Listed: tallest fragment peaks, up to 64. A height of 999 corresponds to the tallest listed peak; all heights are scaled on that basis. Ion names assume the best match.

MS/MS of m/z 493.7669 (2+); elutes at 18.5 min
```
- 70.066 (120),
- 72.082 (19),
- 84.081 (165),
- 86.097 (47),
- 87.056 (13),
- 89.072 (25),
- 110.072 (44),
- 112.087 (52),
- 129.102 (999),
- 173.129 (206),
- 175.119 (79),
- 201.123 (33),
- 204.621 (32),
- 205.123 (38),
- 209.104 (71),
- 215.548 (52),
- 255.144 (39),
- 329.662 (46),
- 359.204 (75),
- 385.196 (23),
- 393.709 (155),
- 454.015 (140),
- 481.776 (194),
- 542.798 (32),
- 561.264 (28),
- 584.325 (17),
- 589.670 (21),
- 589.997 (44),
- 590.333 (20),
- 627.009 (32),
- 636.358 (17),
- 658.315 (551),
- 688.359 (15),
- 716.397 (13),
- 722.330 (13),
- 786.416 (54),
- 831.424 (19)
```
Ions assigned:
658.315  y6
173.129  a2
84.081  immonium K-NH3
393.709  y7 2+
70.066  immonium P
175.119  y1
359.204  y3
786.416  y7
112.087  immonium R-NH3
86.097  immonium L/I
329.662  y6 2+
255.144  y2-NH3
201.123  b2
561.264  y5
385.196  y7-NH3 2+
Suggested sequence: SIKPSDSPR
How sure: uncertain, 50%
Alternative assignments: SLKPSDSPR [uncertain, 50%]
I/L variants: identical fragment masses.
Neutral mass: 985.519 Da

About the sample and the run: The specimen is from Mus musculus. Recorded for this sample: material: nuclear extract; extract: GFP-trap immunoprecipitate. The digesting enzyme was trypsin. Instrument: Q Exactive HF-X; fragmentation: HCD.